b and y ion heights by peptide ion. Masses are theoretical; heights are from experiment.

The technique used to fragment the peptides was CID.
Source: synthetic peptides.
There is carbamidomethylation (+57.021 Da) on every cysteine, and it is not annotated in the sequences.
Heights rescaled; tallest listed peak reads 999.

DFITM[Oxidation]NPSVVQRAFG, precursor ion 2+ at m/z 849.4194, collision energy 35
263.103  20 (b2)
376.187  20 (b3)
450.246  130 (y4)
477.234  30 (b4)
480.767  10 (y9^2+)
578.305  230 (y5)
611.306  20 (y11^2+)
624.270  80 (b5)
661.830  200 (y12^2+)
677.373  430 (y6)
702.851  100 (b12^2+)
718.372  120 (y13^2+)
738.313  669 (b6)
776.441  70 (y7)
791.906  20 (y14^2+)
811.903  999 (b14^2+)
835.365  20 (b7)
863.473  30 (y8)
922.398  20 (b8)
960.526  360 (y9)
1021.466  180 (b9)
1074.569  180 (y10)
1120.534  140 (b10)
1221.604  60 (y11)
1248.593  90 (b11)
1322.652  80 (y12)
1404.694  20 (b12)
1475.731  20 (b13)

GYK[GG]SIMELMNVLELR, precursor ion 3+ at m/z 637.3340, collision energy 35
288.203  200 (y2)
315.203  10 (y5^2+)
372.224  30 (y6^2+)
397.697  10 (b6^2+)
417.246  659 (y3)
437.744  80 (y7^2+)
462.218  30 (b7^2+)
463.230  120 (b3)
494.286  70 (y8^2+)
518.760  200 (b8^2+)
530.330  999 (y4)
550.262  70 (b4)
558.808  70 (y9^2+)
584.280  190 (b9^2+)
624.328  90 (y10^2+)
629.398  150 (y5)
641.302  10 (b10^2+)
663.346  120 (b5)
680.870  10 (y11^2+)
690.836  460 (b11^2+)
724.386  50 (y12^2+)
743.441  460 (y6)
747.378  240 (b12^2+)
794.387  120 (b6)
811.899  90 (b13^2+)
845.455  70 (y13^2+)
868.442  70 (b14^2+)
874.482  190 (y7)
923.429  120 (b7)
987.566  30 (y8)
1036.513  140 (b8)
1116.608  10 (y9)
1167.554  40 (b9)
1281.597  10 (b10)

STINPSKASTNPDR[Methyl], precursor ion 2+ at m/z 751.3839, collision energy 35
302.171  20 (b3)
401.214  150 (y3)
416.214  40 (b4)
443.735  20 (b9^2+)
451.738  50 (y8^2+)
495.254  30 (y9^2+)
513.267  50 (b5)
515.257  80 (y4)
543.781  450 (y10^2+)
551.280  20 (b11^2+)
600.802  430 (y11^2+)
616.305  100 (y5)
657.344  180 (y12^2+)
703.337  599 (y6)
707.868  80 (y13^2+)
728.394  80 (b7)
774.374  829 (y7)
799.431  90 (b8)
886.463  30 (b9)
902.469  220 (y8)
987.511  30 (b10)
989.501  80 (y9)
1086.554  999 (y10)
1101.553  60 (b11)
1200.597  70 (y11)
1313.681  250 (y12)

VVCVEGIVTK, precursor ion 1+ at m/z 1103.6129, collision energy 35
347.229  70 (y3)
359.175  90 (b3)
458.243  130 (b4)
460.313  90 (y4)
517.334  539 (y5)
587.286  60 (b5)
644.307  350 (b6)
646.377  230 (y6)
745.445  210 (y7)
757.391  999 (b7)
856.460  430 (b8)
905.476  410 (y8)
957.507  130 (b9)
1004.544  80 (y9)

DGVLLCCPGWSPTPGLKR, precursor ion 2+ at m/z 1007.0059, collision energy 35
385.208  40 (b4)
473.319  20 (y4)
498.292  40 (b5)
570.372  230 (y5)
598.333  30 (y11^2+)
658.323  40 (b6)
671.420  20 (y6)
678.348  30 (y12^2+)
758.363  140 (y13^2+)
768.473  380 (y7)
814.905  170 (y14^2+)
818.354  80 (b7)
855.505  529 (y8)
871.447  270 (y15^2+)
915.406  20 (b8)
919.950  10 (b17^2+)
920.982  40 (y16^2+)
949.492  999 (y17^2+)
972.428  30 (b9)
1041.584  70 (y9)
1098.605  70 (y10)
1158.507  100 (b10)
1195.658  729 (y11)
1245.539  60 (b11)
1355.689  290 (y12)
1443.640  40 (b13)
1515.719  260 (y13)
1628.804  80 (y14)
1710.798  10 (b16)
1741.888  20 (y15)
1838.893  30 (b17)

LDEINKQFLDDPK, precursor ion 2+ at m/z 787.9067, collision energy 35
244.166  370 (y2)
358.161  50 (b3)
359.193  100 (y3)
471.245  20 (b4)
474.219  30 (y4)
552.788  10 (y9^2+)
585.288  20 (b5)
587.304  40 (y5)
609.330  30 (y10^2+)
673.851  150 (y11^2+)
713.383  40 (b6)
714.854  20 (b12^2+)
731.365  50 (y12^2+)
734.372  80 (y6)
841.441  60 (b7)
862.430  110 (y7)
988.510  60 (b8)
990.525  60 (y8)
1101.594  40 (b9)
1104.568  170 (y9)
1216.621  210 (b10)
1217.652  230 (y10)
1331.648  999 (b11)

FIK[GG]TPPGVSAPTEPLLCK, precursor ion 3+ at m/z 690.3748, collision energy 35
261.160  30 (b2)
307.143  40 (y2)
351.203  30 (b5^2+)
399.729  10 (b6^2+)
420.228  20 (y3)
477.774  90 (b8^2+)
479.257  809 (y8^2+)
503.298  60 (b3)
514.776  100 (y9^2+)
521.290  90 (b9^2+)
556.809  539 (b10^2+)
558.292  120 (y10^2+)
604.345  90 (b4)
605.335  60 (b11^2+)
607.826  10 (y11^2+)
630.364  160 (y5)
636.337  10 (y12^2+)
655.859  150 (b12^2+)
701.398  10 (b5)
720.380  100 (b13^2+)
733.390  150 (y14^2+)
759.407  50 (y6)
768.906  30 (b14^2+)
783.913  40 (y15^2+)
825.448  20 (b15^2+)
855.472  30 (b7)
860.455  50 (y7)
881.991  80 (b16^2+)
904.982  140 (y16^2+)
954.541  110 (b8)
957.507  999 (y8)
962.006  40 (b17^2+)
1028.544  40 (y9)
1041.573  40 (b9)
1112.610  190 (b10)
1115.577  60 (y10)

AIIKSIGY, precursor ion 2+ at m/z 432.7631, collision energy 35
182.081  90 (y1)
185.128  340 (b2)
239.103  110 (y2)
298.213  50 (b3)
340.703  80 (y6^2+)
567.314  220 (y5)
626.424  120 (b6)
680.398  999 (y6)
683.445  140 (b7)

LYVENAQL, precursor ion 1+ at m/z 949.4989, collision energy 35
277.155  11 (b2)
331.198  22 (y3)
376.223  34 (b3)
445.241  101 (y4)
505.266  56 (b4)
574.283  427 (y5)
619.309  180 (b5)
673.352  999 (y6)
690.346  831 (b6)
818.404  920 (b7)
836.415  34 (y7)

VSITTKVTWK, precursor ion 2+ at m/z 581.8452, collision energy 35
187.108  70 (b2)
300.192  20 (b3)
315.695  20 (b6^2+)
331.205  10 (y5^2+)
333.192  100 (y2)
365.229  10 (b7^2+)
381.729  30 (y6^2+)
401.239  70 (b4)
415.753  50 (b8^2+)
432.253  210 (y7^2+)
434.240  180 (y3)
488.795  819 (y8^2+)
502.287  40 (b5)
508.792  190 (b9^2+)
532.311  999 (y9^2+)
533.308  270 (y4)
630.382  40 (b6)
661.403  200 (y5)
729.451  110 (b7)
762.451  410 (y6)
830.498  110 (b8)
863.499  739 (y7)
976.583  170 (y8)
1016.578  160 (b9)
1063.615  60 (y9)